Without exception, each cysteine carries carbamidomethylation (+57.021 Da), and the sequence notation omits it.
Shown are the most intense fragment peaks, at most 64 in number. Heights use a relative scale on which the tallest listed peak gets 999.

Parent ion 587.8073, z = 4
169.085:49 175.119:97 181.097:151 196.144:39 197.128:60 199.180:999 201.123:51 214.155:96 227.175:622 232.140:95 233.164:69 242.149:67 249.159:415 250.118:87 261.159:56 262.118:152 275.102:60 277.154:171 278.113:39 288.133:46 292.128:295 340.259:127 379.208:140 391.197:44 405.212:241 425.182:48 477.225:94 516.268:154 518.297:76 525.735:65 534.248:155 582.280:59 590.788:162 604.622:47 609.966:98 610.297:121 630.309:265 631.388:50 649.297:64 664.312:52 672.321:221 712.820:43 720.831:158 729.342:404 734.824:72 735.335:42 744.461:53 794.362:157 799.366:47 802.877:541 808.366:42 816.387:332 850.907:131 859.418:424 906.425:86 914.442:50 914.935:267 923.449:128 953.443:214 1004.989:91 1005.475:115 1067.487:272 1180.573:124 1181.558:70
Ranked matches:
1. LLLYQLFNYLNHWNHFGR	secure, 99%
Backbone bonds with an ion: 16 of 17
From protein: Fructosamine-3-kinase (FN3K, Q9H479)
Location: 277-294
Precursor neutral mass: 2347.200 Da
Fragment matches: 175.119 is y1, 232.140 is y2, 379.208 is y3, 516.268 is y4, 630.309 is y5, 816.387 is y6, 953.443 is y7, 477.225 is y7²⁺, 1067.487 is y8, 534.248 is y8²⁺, 1180.573 is y9, 590.788 is y9²⁺, 672.321 is y10²⁺, 729.342 is y11²⁺, 802.877 is y12²⁺, 859.418 is y13²⁺, 923.449 is y14²⁺, 1004.989 is y15²⁺, 227.175 is b2, 340.259 is b3, 744.461 is b6, 799.366 is y6-NH3, 525.735 is y8-NH3²⁺, 582.280 is y9-NH3²⁺, 720.831 is y11-NH3²⁺, 794.362 is y12-NH3²⁺, 850.907 is y13-NH3²⁺, 914.935 is y14-NH3²⁺, 199.180 is a2, 214.155 is QL-CO internal, 233.164 is LF-CO internal, 242.149 is QL internal, 249.159 is LY-CO internal, 250.118 is NY-CO internal, 261.159 is LF internal, 262.118 is FN internal, 277.154 is LY internal, 278.113 is NY internal, 292.128 is YQ internal, 391.197 is NYL internal, 405.212 is LYQ internal, 425.182 is FNY internal, 518.297 is LLYQ internal

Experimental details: Biological source: Homo sapiens. The sample: material: lung tissue; clinical group: lung adenocarcinoma tumor; method: nanoLC-MS/MS, Q Exactive Plus, data-dependent, label-free. The digesting enzyme was trypsin. Fragmentation mode: HCD.